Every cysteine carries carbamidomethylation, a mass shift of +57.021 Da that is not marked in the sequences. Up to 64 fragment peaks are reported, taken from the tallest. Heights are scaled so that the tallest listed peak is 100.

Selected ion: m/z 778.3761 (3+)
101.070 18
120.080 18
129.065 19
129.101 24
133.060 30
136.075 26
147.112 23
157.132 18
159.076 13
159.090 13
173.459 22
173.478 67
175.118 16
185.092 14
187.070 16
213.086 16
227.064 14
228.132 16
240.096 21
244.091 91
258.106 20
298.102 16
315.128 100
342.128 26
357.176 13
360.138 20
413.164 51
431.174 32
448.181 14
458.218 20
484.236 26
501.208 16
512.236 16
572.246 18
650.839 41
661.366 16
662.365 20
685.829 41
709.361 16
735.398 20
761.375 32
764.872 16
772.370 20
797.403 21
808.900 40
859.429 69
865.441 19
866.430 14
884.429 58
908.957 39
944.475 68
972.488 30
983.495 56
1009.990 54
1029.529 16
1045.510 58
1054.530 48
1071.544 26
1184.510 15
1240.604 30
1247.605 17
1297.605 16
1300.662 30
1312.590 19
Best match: DQAMASLAQGIEDEKKEQWR
How sure: 90%
Explained intensity: 32% | Bonds covered: 7 of 19 | Order taken from the database: D1-Q2, A8-W19
Labelled peaks:
ion	m/z
y1+ +R	175.118
y13++	808.900
y14++ +L	865.441
y15++ +S	908.957
y16++ +A	944.475
y17++ +M	1009.990
y18++ +A	1045.510
b2+ +DQ	244.091
b3+ +A	315.128
y12-NH3++	764.872
b2-NH3+	227.064
b3-NH3+	298.102
precursor-H2O+++	772.370
immonium Q	101.070
immonium W	159.090
Probable second peptide in the scan: ADQWAVSYVETSAK [z=2] - y1+ 147.112, b2+ 187.070, b4+ 501.208, b5+ 572.246, y7+ 797.403, y8+ 884.429, y9+ 983.495, y10+ 1054.530, y11+ 1240.604

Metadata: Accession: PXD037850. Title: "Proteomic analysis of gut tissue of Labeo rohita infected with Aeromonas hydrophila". The specimen is from Labeo rohita. Sample conditions: material: intestine tissue; treatment: vehicle (PBS injection); time: 48 hours post infection. Cleavage enzyme: trypsin. Fragmentation was carried out by HCD, with Orbitrap Fusion as the instrument.